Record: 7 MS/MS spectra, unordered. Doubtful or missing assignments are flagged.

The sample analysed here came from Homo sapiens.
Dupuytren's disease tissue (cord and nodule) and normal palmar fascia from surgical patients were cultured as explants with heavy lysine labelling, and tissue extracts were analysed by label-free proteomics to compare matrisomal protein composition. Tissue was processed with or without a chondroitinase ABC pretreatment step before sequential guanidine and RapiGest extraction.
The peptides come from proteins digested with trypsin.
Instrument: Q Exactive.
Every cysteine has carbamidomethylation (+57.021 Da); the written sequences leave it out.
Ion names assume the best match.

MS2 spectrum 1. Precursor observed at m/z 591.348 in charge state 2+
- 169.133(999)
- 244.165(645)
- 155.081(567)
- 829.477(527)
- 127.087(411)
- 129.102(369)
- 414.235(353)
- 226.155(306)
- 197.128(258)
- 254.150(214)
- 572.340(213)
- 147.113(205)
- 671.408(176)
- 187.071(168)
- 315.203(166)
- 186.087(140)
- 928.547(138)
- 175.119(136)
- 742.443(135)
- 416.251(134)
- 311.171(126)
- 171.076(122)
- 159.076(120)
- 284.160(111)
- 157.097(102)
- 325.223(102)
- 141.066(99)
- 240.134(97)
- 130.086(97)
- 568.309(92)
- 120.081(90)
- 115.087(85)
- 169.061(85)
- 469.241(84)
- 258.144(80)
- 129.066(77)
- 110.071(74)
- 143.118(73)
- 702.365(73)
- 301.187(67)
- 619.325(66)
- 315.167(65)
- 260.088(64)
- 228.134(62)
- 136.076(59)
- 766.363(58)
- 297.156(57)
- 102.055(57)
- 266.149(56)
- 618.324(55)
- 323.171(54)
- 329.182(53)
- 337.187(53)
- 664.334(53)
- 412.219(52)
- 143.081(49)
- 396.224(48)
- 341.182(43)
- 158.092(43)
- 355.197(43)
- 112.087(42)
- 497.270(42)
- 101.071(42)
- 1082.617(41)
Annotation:
- a2, 129.102
- y1-NH3, 130.086
- y1, 147.113
- b2, 157.097
- a3, 226.155
- int AVG, 228.134
- int VSA-H2O, 240.134
- y2, 244.165
- b3, 254.150
- int VSA, 258.144
- int PVS-H2O, 266.149
- int PVS, 284.160
- int SAVG, 315.167
- y3, 315.203
- int GVTA, 329.182
- int GPVS, 341.182
- int PVSA, 355.197
- y4, 416.251
- y6, 572.340
- y7, 671.408
- y8, 742.443
- y9, 829.477
- y10, 928.547
- y12, 1082.617
Match: VGPVSAVGVTAPK (confidence 99%)
Modified residues: none; Explained intensity: 44%; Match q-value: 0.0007; Protein's organism: Homo sapiens; Neutral mass: 1180.681 Da

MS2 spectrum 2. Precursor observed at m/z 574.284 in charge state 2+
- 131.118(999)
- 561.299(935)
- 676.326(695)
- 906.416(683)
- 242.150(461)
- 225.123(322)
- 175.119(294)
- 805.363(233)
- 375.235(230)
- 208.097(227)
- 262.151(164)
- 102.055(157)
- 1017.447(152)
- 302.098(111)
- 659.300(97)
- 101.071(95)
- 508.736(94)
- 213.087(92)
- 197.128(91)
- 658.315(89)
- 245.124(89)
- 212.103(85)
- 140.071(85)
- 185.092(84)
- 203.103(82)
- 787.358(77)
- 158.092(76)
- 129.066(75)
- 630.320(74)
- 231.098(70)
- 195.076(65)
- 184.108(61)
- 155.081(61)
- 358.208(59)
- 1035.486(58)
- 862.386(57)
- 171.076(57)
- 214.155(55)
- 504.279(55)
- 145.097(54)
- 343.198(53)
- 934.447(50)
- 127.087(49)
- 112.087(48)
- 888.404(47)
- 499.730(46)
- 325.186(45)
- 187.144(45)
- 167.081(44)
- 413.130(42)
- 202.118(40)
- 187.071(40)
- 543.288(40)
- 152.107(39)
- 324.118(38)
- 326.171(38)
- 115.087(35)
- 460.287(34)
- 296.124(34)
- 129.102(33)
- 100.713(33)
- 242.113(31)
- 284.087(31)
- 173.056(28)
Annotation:
- imm(Q), 101.071
- imm(E), 102.055
- imm(R-NH3), 112.087
- y1-H2O, 129.102
- int TE-CO, 203.103
- int TE-H2O, 213.087
- a2, 214.155
- b2-NH3, 225.123
- int TE, 231.098
- b2, 242.150
- b3-H2O, 325.186
- b3-NH3, 326.171
- b3, 343.198
- y8-H2O 2+, 508.736
- y4-H2O, 543.288
- y4, 561.299
- y5-H2O, 658.315
- y5-NH3, 659.300
- y5, 676.326
- y6-H2O, 787.358
- y6, 805.363
- y7-H2O, 888.404
- y7, 906.416
- y8-NH3, 1017.447
Match: LQTEDEREK (confidence 75%); alternatively another sequence or form (confidence 25%)
Neutral mass: 1146.553 Da

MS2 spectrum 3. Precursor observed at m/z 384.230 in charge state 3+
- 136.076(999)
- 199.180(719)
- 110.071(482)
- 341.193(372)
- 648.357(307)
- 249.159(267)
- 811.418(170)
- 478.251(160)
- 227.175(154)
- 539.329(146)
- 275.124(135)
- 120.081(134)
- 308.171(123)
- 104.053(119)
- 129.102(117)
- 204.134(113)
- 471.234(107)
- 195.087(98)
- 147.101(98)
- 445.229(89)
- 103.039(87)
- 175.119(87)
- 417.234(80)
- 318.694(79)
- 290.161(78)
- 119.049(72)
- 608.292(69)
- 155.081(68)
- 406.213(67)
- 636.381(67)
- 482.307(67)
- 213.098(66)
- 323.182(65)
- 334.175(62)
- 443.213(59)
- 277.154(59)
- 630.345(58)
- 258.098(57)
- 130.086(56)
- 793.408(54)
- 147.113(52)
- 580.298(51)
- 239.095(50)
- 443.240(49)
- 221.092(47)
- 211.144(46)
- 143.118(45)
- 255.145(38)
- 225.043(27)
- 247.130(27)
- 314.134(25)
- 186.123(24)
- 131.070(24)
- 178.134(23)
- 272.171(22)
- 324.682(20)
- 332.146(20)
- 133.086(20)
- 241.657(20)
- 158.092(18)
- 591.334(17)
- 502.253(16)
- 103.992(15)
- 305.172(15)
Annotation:
- imm(H), 110.071
- y1-H2O, 129.102
- y1-NH3, 130.086
- imm(Y), 136.076
- y1, 147.113
- y2-H2O, 186.123
- int HG, 195.087
- a2, 199.180
- y2, 204.134
- int YG, 221.092
- b2, 227.175
- int HH-CO, 247.130
- int LY-CO, 249.159
- int HH, 275.124
- int LY, 277.154
- int GLH, 308.171
- y3-H2O, 323.182
- y6 2+, 324.682
- int HHG, 332.146
- int LYG, 334.175
- y3, 341.193
- y7 2+, 406.213
- int GLHH, 445.229
- int YGLH, 471.234
- y4, 478.251
- y5, 591.334
- y6, 648.357
- y7, 811.418
Match: LLLYGLHHGK (confidence 99%)
Modified residues: none; Explained intensity: 71%; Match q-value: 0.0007; Protein's organism: Homo sapiens; Neutral mass: 1149.668 Da

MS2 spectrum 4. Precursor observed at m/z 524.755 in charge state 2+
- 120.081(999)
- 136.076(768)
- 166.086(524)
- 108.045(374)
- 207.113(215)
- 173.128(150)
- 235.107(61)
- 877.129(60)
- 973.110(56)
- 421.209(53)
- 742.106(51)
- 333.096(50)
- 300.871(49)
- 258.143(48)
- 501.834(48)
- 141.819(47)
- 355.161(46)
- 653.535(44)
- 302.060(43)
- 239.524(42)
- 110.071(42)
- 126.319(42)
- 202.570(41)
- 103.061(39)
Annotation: no ion series assigned
Match: none found
Neutral mass: 1047.495 Da

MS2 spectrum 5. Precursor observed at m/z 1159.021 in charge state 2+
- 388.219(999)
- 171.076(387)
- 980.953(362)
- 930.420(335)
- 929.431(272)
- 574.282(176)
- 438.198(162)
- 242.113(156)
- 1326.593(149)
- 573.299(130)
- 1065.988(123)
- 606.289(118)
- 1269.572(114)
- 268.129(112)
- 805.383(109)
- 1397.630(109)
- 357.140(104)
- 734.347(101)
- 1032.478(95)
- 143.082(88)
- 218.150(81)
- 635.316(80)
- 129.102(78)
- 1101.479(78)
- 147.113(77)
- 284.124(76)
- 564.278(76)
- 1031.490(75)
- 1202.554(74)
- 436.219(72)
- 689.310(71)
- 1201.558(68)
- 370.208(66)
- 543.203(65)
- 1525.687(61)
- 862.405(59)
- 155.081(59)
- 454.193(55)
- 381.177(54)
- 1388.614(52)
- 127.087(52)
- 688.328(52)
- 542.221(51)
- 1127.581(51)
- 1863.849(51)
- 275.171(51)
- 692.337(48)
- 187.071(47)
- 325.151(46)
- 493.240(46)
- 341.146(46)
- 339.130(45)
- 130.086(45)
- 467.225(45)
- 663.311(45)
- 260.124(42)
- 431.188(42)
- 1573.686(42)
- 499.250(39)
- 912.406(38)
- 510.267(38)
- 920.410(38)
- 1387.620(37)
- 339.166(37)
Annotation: no ion series assigned
Match: no reliable match
Neutral mass: 2316.027 Da

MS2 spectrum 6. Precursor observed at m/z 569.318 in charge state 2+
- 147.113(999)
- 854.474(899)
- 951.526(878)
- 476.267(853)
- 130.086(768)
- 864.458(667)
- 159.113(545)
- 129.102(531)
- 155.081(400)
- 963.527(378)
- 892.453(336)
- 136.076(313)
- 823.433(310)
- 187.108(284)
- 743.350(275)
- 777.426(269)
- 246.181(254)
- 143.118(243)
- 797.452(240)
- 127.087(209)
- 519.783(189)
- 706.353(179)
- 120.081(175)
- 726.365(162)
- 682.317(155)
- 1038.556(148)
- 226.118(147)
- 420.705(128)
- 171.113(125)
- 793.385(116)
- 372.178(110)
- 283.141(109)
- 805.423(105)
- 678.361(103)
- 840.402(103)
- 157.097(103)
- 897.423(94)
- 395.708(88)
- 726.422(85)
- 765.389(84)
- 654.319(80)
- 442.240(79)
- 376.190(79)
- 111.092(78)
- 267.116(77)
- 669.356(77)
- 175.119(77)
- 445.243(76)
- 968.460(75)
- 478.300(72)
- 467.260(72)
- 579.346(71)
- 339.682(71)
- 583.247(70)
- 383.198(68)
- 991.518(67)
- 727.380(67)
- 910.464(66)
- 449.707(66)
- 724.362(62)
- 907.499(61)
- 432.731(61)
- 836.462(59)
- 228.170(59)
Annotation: no ion series assigned
Match: not identified
Neutral mass: 1136.621 Da

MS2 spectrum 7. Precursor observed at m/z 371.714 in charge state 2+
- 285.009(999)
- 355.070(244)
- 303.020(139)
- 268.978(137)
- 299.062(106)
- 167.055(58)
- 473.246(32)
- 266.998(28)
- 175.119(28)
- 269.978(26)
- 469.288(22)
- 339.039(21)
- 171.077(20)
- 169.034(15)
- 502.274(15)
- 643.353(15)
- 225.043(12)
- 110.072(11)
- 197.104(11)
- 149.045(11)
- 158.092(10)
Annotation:
- y1-NH3, 158.092
- y1, 175.119
- y7, 643.353
Match: VPTAAGAR (confidence 55%); alternatively another sequence or form (confidence 45%)
Neutral mass: 741.413 Da